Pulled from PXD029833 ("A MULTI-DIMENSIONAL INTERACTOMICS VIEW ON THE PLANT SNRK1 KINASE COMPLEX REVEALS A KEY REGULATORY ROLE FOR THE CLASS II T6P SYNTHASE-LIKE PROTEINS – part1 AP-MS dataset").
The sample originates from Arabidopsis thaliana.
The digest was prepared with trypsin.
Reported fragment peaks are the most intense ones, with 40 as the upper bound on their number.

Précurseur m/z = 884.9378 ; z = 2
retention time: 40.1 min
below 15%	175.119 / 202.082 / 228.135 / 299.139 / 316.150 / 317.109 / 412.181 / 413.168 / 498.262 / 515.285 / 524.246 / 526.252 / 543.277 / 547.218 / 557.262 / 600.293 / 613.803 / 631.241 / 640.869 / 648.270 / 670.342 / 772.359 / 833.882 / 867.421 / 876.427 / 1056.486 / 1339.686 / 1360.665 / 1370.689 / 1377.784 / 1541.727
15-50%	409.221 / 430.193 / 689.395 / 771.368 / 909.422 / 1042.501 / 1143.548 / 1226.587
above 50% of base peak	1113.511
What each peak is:
* 175.119 = y1
* 409.221 = y3
* 524.246 = y4
* 772.359 = y6
* 909.422 = y7
* 1056.486 = y8
* 1113.511 = y9
* 557.262 = y9++
* 1226.587 = y10
* 613.803 = y10++
* 1339.686 = y11
* 670.342 = y11++
* 1541.727 = y13
* 771.368 = y13++
* 228.135 = b2
* 430.193 = b4
* 543.277 = b5
* 1360.665 = b12
* 412.181 = b4-H2O
* 413.168 = b4-NH3
* 526.252 = b5-NH3
* 515.285 = a5
* 876.427 = precursor-NH3++
* 202.082 = NS internal
* 316.150 = SDL internal
* 317.109 = NSD internal
Best match: LNSDLIGFHTFDYAR [0.99]
Mods: none
Calculated mass: 1767.8580 Da
Precursor mass error: +1.7 ppm
Matched intensity: 74%
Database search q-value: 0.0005
Residues whose order the peaks leave open: L1-N2, S3-D4, T10-F11, Y13-A14